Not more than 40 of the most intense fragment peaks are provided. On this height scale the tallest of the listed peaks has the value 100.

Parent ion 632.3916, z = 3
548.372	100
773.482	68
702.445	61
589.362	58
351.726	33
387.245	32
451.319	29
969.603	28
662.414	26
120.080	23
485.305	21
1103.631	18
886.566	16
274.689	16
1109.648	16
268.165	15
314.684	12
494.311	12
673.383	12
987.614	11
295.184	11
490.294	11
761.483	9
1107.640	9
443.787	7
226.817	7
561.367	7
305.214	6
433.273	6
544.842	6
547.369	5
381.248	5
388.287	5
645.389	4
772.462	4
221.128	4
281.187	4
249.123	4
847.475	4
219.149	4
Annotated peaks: 120.080 is imm. F; 221.128 is TF-28 internal; 249.123 is TF internal; 274.689 is y2(2+); 305.214 is tag ion; 381.248 is y4(2+); 433.273 is b1; 451.319 is y1; 490.294 is b2; 548.372 is y2; 561.367 is a3; 589.362 is b3; 645.389 is y3-17; 662.414 is y3; 702.445 is b4; 761.483 is y4; 773.482 is b5; 886.566 is b6; 969.603 is b7-18; 987.614 is b7
Leading candidate: [+304.2071]-QGVLALTFVNPK[+304.2071]
How sure: 99%
Also possible: nothing close
Modified residues: a TMTpro tag on the N-terminus and a TMTpro tag on K12; Formula: C76[13C]14H149N17[15N]4O22; Calculated monoisotopic mass: 1894.1537 Da; Error: -0.4 ppm; Share of listed intensity explained: 68%; Cleavages seen: 11 of 11; Source protein: Aconitate hydratase A (leuC, Q6MJJ3); Location: 676-687; Neutral mass: 1894.153 Da

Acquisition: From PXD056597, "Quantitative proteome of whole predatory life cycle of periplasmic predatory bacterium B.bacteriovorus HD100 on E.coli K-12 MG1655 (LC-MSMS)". Sample source (organism): Bdellovibrio bacteriovorus HD100. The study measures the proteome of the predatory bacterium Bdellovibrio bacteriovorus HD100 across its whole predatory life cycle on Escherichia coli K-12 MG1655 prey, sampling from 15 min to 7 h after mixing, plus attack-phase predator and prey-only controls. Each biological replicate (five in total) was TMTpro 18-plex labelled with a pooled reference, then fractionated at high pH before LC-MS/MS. Digestion of the proteins employed trypsin. The measurements were made on Orbitrap Fusion Lumos.